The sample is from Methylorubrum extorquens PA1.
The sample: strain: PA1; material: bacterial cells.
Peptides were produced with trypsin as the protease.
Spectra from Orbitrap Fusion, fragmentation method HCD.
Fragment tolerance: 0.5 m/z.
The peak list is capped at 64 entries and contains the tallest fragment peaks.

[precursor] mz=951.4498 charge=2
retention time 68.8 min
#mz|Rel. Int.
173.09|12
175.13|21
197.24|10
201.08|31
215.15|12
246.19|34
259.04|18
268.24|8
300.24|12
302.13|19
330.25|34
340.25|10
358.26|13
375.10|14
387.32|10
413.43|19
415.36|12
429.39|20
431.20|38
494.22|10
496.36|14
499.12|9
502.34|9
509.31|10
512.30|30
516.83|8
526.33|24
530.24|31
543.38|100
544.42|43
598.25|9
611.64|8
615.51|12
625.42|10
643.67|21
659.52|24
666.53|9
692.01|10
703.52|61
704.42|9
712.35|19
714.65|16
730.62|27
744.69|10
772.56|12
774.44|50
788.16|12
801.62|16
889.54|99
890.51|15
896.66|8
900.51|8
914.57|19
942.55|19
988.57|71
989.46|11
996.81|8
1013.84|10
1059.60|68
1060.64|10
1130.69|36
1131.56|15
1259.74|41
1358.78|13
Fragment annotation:
175.13	y1+ +R
246.19	y2+ +A
543.38	y5+ +PAE
703.52	y6+ +C[+57.0215]
774.44	y7+ +A
889.54	y8+ +D
988.57	y9+ +V
1059.60	y10+ +A
530.24	y10++
1130.69	y11+ +A
1259.74	y12+ +E
1358.78	y13+ +V
744.69	y14++ +E
215.15	b2+ +IT
415.36	b4+ +AE
772.56	b7+ +EVE
914.57	b9+ +AA
358.26	y3-NH3+
429.39	y4-NH3+
197.24	b2-H2O+
268.24	b3-H2O+
625.42	b6-H2O+
896.66	b9-H2O+
387.32	a4+
615.51	a6+
526.33	b5-H2O+ or y5-NH3+
942.55	precursor-H2O++
704.42	y6+ iso1
890.51	y8+ iso1
989.46	y9+ iso1
1060.64	y10+ iso1
1131.56	y11+ iso1
Peptide candidates:
  ITAEEVEAAVDAC[+57.0215]PAEAR 99%
Calculated monoisotopic mass: 1900.8837 Da | Precursor mass error: +0.7 ppm | Share of listed intensity explained: 62% | Backbone bonds with an ion: 13 of 17 | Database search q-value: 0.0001 | Neutral mass: 1900.885 Da | Residues whose order the peaks leave open: I1-T2, A3-E4, P14-E16